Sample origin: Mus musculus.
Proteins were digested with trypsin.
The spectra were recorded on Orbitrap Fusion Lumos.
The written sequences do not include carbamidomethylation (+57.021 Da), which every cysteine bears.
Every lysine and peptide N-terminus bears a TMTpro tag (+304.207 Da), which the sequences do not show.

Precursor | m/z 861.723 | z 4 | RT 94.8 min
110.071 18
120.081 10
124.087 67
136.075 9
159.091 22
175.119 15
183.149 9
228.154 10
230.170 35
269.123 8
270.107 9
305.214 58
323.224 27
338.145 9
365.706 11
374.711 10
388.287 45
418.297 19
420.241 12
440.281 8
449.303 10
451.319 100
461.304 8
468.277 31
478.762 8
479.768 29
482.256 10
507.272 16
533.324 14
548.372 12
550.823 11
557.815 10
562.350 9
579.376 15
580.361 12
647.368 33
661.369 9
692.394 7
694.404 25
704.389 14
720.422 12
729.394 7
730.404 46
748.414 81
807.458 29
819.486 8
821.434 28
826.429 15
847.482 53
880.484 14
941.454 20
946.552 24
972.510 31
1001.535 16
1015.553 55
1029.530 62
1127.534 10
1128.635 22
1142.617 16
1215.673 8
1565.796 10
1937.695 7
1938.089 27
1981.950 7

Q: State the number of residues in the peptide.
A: 22 residues long.

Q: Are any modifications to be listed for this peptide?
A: No modifications to list.

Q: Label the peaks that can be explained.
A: y1 +K (451.319); y2 +Q (579.376); y3 +D (694.404); y4 +W (880.484); b1 +L (418.297); b2 +D (533.324); b3 +N (647.368); b4 +T (748.414); b5 +V (847.482); b6 +V (946.552); b12 (1938.089); y2-NH3 (562.350); b4-H2O (730.404); a4 (720.422); a5 (819.486); Imm-W (159.091); intact tag (305.214)

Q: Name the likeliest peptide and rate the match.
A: {"LDNTVVGQTSWKPISNQSWDQK": "very strong, 99%"}